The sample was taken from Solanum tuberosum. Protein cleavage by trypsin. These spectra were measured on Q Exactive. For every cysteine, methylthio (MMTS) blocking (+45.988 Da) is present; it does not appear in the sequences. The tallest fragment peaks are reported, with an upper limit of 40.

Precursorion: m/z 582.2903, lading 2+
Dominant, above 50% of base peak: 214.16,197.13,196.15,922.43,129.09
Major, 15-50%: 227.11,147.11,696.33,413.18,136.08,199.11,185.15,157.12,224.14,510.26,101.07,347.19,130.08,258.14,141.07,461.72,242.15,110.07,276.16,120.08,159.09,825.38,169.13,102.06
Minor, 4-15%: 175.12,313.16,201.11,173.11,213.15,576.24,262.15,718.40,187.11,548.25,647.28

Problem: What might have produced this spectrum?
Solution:
1) QLPEWYAEK - high, 99%

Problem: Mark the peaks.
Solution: 147.11 -> y1, 276.16 -> y2, 347.19 -> y3, 510.26 -> y4, 696.33 -> y5, 825.38 -> y6, 922.43 -> y7, 461.72 -> y7++, 242.15 -> b2, 258.14 -> y2-H2O, 224.14 -> b2-H2O, 214.16 -> a2, 413.18 -> PEW internal, 576.24 -> PEWY internal, 647.28 -> PEWYA internal, 102.06 -> imm(E), 136.08 -> imm(Y), 159.09 -> imm(W)

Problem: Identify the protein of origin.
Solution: monodehydroascorbate reductase (NADH) (LOC102586212, M0ZSA3), residues 77 to 85; it is shared, with other genes numbering 1.